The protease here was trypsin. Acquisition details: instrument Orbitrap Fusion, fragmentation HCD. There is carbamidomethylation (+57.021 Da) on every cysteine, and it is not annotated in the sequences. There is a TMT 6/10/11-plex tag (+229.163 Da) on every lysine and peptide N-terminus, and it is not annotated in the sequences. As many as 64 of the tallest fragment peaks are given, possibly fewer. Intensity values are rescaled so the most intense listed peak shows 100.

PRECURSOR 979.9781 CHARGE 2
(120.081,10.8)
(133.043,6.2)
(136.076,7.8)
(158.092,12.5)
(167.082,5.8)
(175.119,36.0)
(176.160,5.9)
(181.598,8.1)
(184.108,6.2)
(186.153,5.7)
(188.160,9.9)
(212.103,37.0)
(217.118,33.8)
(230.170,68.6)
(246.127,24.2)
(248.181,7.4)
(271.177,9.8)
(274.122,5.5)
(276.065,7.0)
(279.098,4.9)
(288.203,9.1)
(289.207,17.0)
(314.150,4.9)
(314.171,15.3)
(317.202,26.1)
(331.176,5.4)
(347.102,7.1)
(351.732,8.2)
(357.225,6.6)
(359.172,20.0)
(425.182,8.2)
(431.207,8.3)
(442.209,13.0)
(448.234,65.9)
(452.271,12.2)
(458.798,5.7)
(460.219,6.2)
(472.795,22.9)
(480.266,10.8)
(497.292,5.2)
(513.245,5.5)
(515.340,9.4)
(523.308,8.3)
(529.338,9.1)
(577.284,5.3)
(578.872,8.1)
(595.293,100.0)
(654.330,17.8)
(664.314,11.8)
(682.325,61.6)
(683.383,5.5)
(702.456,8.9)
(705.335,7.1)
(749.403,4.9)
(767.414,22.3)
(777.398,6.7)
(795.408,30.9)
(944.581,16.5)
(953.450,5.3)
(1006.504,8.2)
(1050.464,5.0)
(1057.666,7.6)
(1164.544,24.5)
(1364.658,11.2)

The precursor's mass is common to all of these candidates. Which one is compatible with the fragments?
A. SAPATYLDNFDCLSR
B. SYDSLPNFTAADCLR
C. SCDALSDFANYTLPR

It's B: SYDSLPNFTAADCLR. Matched fragment ions of the b and y series: 2 for A, 13 for B and 2 for C.

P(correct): 0.99
Interpreted peaks: imm(F) = 120.08, imm(C(cam)) = 133.04, imm(Y) = 136.08, y1-NH3 = 158.09, y1 = 175.12, int(PN-CO) = 184.11, int(PN) = 212.10, whole tag = 230.17, int(CL-CO) = 246.13, y2-NH3 = 271.18, int(CL) = 274.12, int(DC) = 276.07, int(YD) = 279.10, y2 = 288.20, a1 = 289.21, b1 = 317.20, int(ADC) = 347.10, int(PNF) = 359.17, y3-NH3 = 431.21, y3 = 448.23, a2 = 452.27, int(PNFT) = 460.22, b2 = 480.27, b3-H2O = 577.28, b3 = 595.29, a4 = 654.33, b4-H2O = 664.31, b4 = 682.33, y6 = 705.34, a5 = 767.41, b5-H2O = 777.40, b5 = 795.41, y8 = 953.45, b7 = 1006.50, y9-NH3 = 1050.46, y10 = 1164.54, y12 = 1364.66